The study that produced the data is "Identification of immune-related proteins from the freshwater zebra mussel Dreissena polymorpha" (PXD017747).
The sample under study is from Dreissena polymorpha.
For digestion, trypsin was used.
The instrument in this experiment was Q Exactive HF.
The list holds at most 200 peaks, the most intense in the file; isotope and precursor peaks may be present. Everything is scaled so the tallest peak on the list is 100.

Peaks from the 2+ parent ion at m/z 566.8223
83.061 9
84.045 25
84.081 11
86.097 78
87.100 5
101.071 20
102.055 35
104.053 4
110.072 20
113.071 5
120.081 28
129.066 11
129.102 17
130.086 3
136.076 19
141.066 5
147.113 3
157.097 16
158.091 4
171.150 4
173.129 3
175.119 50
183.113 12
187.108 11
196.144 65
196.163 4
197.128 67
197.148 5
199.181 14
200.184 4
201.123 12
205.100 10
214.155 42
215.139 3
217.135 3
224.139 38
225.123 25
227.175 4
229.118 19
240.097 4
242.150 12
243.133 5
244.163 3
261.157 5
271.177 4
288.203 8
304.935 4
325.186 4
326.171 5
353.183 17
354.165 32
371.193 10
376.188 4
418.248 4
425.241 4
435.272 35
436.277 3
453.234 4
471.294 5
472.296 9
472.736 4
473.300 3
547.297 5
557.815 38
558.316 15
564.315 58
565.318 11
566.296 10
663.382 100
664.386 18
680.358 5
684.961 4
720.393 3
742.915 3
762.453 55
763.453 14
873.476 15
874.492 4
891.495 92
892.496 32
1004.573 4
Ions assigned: {"175.119": "y1 +R", "288.203": "y2 +L", "435.272": "y3 +F", "564.315": "y4 +E", "663.382": "y5 +V", "762.453": "y6 +V", "891.495": "y7 +E", "1004.573": "y8 +L", "242.150": "b2 +QL", "371.193": "b3 +E", "158.091": "y1-17", "271.177": "y2-17", "418.248": "y3-17", "873.476": "y7-18", "224.139": "b2-18", "225.123": "b2-17", "353.183": "b3-18", "354.165": "b3-17", "453.234": "b4-17", "680.358": "b6-18", "101.071": "a1", "214.155": "a2", "557.815": "precursor-18(2+)", "201.123": "internal-EV-28", "215.139": "internal-LE-28", "229.118": "internal-EV", "243.133": "internal-LE", "376.188": "internal-VEF", "84.045": "Imm-E-18", "86.097": "Imm-L/I", "102.055": "Imm-E", "120.081": "Imm-F", "87.100": "Imm-L/I isotope", "436.277": "y3 isotope", "558.316": "precursor-18(2+) isotope", "565.318": "y4 isotope", "664.386": "y5 isotope", "763.453": "y6 isotope", "892.496": "y7 isotope"}
Proposed peptide: QLEVVEFLR
Assignment confidence: 0.99
Modifications: none | Intensity explained: 71% | Bonds covered: 8 of 8 | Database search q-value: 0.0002 | Source protein: Sema domain-containing protein (DPMN_017330, A0A9D4NF53) | Protein's organism: Dreissena polymorpha | Neutral mass: 1131.630 Da